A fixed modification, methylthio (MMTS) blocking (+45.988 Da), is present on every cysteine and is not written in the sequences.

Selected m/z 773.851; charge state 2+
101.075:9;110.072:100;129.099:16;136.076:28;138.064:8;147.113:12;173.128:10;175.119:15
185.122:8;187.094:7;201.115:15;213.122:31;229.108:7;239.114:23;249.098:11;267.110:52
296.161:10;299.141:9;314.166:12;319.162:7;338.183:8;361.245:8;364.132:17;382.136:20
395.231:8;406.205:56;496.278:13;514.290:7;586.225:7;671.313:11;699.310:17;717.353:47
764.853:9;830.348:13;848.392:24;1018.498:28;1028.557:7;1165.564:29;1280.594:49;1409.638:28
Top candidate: HEDFGLMPVDGSSR
Confidence in the match: 0.99
Competing matches: none close
Chemical formula: C65H99N19O23S
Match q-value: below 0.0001
Protein: Flavin-containing monooxygenase (FMO3, A0A8V0YM84)
Neutral mass: 1545.687 Da
Residues the ladder does not order: P8-D10, G11-S13
Annotated peaks:
110.07 → H immonium
406.21 → y4
267.11 → b2
1280.59 → y12
717.35 → y7
1165.56 → y11
1018.50 → y10
1409.64 → y13
848.39 → y8
239.11 → a2
382.14 → b3
699.31 → b6
175.12 → y1
830.35 → b7
249.10 → b2-18
671.31 → a6
764.85 → p-18^2
586.23 → b5

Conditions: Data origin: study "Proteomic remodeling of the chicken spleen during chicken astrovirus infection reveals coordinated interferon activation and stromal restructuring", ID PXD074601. organism=Gallus gallus. The study asks how chicken astrovirus infection, linked to white chick syndrome, changes the spleen proteome. Twenty-one-day-old specific-pathogen-free White Leghorn chickens were orally infected with the virus or given PBS, and spleens taken 4 days later were compared by label-free quantitative proteomics and integrated with earlier RNA-seq data. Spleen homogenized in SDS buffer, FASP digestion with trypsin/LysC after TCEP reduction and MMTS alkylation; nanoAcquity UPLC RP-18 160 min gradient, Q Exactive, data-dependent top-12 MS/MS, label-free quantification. Conditions of this sample: strain: specific-pathogen-free White Leghorn; material: spleen; time: 4 days post-infection. Protein cleavage by trypsin. The measurements were made on Q Exactive.